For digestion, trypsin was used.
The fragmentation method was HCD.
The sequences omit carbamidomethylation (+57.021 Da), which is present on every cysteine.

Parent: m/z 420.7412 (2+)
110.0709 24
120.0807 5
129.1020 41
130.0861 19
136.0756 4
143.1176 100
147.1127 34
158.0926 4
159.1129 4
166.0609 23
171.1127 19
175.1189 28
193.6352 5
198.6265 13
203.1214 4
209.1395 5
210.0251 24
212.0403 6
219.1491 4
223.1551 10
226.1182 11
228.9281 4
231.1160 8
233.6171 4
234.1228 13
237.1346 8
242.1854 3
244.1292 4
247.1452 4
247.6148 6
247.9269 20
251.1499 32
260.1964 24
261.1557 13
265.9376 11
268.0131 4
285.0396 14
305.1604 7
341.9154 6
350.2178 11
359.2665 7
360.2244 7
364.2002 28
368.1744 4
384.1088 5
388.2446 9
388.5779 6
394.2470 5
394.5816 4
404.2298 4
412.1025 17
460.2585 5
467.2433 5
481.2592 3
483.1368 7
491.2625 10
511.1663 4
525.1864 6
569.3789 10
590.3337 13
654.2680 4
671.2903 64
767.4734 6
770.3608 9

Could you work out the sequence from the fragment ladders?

The precursor at m/z 420.7412, charge 2+, has a neutral mass of 839.468 Da.

From the C-terminus, the y series, with water plus one proton (19.018) as its origin:
y1 147.1127: +128.0949 = K
y2 261.1557: +114.0430 = N
y3 360.2244: +99.0687 = V
y4 491.2625: +131.0381 = M
y5 590.3337: +99.0712 = V
Subtracting the last y ion from MH+: 250.14 = a gap that fits H + L/I (order open)

b series (read from the N-terminus; start 1.007, a proton):
b2 251.1499: +250.1426 = a gap that fits H + L/I (order open)
b3 350.2178: +99.0679 = V
b4 481.2592: +131.0414 = M
Interval from the last b ion to the full peptide (MH+ less H2O): 341.21 = a gap of unknown composition

Putting the steps together: [250.1426]VMVNK. This is not a full sequence.

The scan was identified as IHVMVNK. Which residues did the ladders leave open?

250.1426 = IH (calculated 250.143)
Peptide mass: 839.469 Da (calculated).

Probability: 0.99
Marked peaks: y1 (147.1127), y2 (261.1557), y3 (360.2244), y4 (491.2625), y5 (590.3337), y6²⁺ (364.2002), b2 (251.1499), b3 (350.2178), b4 (481.2592), y1-H2O (129.1020), y1-NH3 (130.0861), y2-NH3 (244.1292), a2 (223.1551), internal HVM (368.1744), internal HVMV (467.2433), imm H (110.0709)